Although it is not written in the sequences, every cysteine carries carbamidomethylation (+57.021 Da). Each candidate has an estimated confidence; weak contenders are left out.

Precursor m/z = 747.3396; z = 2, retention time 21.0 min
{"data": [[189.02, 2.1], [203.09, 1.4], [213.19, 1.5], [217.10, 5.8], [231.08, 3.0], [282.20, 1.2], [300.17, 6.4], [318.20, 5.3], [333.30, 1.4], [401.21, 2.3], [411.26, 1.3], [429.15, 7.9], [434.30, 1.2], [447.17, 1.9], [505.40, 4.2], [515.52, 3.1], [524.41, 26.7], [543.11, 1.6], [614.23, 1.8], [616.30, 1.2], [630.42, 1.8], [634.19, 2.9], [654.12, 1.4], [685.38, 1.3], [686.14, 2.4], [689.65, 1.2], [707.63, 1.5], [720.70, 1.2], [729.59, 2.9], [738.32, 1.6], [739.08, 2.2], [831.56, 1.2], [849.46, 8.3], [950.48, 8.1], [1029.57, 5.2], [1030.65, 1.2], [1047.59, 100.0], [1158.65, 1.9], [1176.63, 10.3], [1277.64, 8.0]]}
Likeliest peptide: SETEPTTNEATSAR, probability 0.99
Mods: none; Error: +0.3 ppm; Matched intensity: 85%; Bond coverage: 7 of 13; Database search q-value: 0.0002; Order not shown by the fragments: S1-E2, T7-E9, T11-R14
What each peak is: 434.30 -> y4; 505.40 -> y5; 849.46 -> y8; 950.48 -> y9; 1047.59 -> y10; 524.41 -> y10 2+; 1176.63 -> y11; 1277.64 -> y12; 217.10 -> b2; 318.20 -> b3; 447.17 -> b4; 1029.57 -> y10-H2O; 515.52 -> y10-H2O 2+; 300.17 -> b3-H2O; 429.15 -> b4-H2O; 189.02 -> a2; 739.08 -> precursor-NH3 2+; 1030.65 -> y10-H2O isotope

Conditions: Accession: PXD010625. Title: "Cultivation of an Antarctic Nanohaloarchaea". The sample: run type: fraction series; organism: Candidatus Nanohaloarchaeum antarcticus with Halorubrum lacusprofundi (enrichment co-culture); material: cells (whole cell protein extract); extract: SDS-PAGE gel slice, in-gel trypsin digest; fraction: gel slice 52-95 kDa. Digestion enzyme: trypsin. Acquired on Orbitrap Fusion Lumos. Expect fragment mass errors of up to 0.5 m/z.